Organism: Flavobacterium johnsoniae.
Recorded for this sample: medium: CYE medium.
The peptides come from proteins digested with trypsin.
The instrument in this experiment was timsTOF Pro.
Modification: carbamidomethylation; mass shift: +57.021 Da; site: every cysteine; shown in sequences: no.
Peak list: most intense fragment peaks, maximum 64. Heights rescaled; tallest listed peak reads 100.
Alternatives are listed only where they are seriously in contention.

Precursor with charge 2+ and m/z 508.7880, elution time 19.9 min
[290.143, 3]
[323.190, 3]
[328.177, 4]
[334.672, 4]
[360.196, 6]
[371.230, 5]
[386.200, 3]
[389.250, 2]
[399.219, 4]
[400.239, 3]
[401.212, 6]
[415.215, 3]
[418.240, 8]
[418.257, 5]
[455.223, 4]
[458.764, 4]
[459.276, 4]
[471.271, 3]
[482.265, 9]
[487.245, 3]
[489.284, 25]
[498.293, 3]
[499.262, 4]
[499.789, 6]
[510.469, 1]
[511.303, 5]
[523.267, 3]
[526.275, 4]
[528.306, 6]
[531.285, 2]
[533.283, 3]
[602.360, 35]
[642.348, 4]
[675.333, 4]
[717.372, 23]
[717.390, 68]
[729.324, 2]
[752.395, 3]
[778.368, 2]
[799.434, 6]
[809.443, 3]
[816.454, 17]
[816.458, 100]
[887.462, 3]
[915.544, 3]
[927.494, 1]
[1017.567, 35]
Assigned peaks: 290.14 = y2; 418.24 = y3; 489.28 = y4; 602.36 = y5; 717.39 = y6; 816.46 = y7; 415.22 = b4; 528.31 = b5; 401.21 = y3-NH3; 471.27 = y4-H2O; 799.43 = y7-NH3; 499.79 = precursor-H2O^2
Best match: TVVDIAKDR [very high, 99%]
Theoretical neutral mass: 1015.5662 Da
Explained intensity: 59%
Backbone bonds with an ion: 6 of 8
Precursor neutral mass: 1015.561 Da
Order not fixed by the main ion series: T1-V2, D8-R9